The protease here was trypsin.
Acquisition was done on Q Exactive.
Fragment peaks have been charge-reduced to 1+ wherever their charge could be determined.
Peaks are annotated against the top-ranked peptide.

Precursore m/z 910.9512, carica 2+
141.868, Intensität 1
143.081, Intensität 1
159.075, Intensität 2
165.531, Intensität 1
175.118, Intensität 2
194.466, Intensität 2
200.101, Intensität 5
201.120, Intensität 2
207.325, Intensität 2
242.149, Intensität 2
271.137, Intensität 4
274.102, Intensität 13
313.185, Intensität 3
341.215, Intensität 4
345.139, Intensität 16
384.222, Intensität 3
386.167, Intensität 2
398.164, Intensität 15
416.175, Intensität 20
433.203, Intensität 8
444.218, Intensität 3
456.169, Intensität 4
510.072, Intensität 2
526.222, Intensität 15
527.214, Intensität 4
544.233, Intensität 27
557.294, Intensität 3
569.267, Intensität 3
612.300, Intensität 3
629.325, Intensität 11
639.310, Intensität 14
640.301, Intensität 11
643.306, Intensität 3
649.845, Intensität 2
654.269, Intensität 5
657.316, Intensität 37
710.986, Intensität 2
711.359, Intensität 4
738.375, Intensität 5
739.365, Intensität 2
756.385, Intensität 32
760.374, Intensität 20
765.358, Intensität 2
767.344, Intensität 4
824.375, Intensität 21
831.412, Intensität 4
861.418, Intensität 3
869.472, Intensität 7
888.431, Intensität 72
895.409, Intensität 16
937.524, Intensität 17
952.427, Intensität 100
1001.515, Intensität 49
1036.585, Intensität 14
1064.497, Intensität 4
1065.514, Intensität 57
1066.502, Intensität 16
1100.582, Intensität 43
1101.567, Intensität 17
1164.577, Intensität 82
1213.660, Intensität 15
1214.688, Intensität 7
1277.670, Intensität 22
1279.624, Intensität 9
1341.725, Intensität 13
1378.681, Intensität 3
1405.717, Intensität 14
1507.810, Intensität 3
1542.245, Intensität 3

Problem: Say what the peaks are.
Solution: 175.118 y1 +R, 654.269 y5, 767.344 y6 +I, 824.375 y7 +G, 895.409 y8 +A, 952.427 y9 +G, 1065.514 y10 +I, 1164.577 y11 +V, 1277.670 y12 +I, 1405.717 y13 +Q, 159.075 b2 +TG, 274.102 b3 +D, 345.139 b4 +A, 416.175 b5 +A, 544.233 b6 +Q, 657.316 b7 +I, 756.385 b8 +V, 869.472 b9 +I, 760.374 y7-64, 831.412 y8-64, 888.431 y9-64, 1001.515 y10-64, 1100.582 y11-64, 1213.660 y12-64, 1341.725 y13-64, 398.164 b5-18, 526.222 b6-18, 639.310 b7-18, 738.375 b8-18, 739.365 b8-17, 629.325 a7, 143.081 internal AA, 200.101 internal AQ, 242.149 internal QI, 271.137 internal AAQ, 313.185 internal AQI, 341.215 internal QIV, 384.222 internal AAQI, 386.167 internal DAAQ

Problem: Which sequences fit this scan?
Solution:
1. TGDAAQIVIGAGINM[+15.9949]AM[+15.9949]R (confident, 99%)

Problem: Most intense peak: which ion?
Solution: Ion y9 is the peak at m/z 952.427: the last 9 residues (GAGINMAMR), charge 1+.

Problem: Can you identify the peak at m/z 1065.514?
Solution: The m/z 1065.514 peak is y10, meaning the last 10 residues (IGAGINMAMR), charge 1+.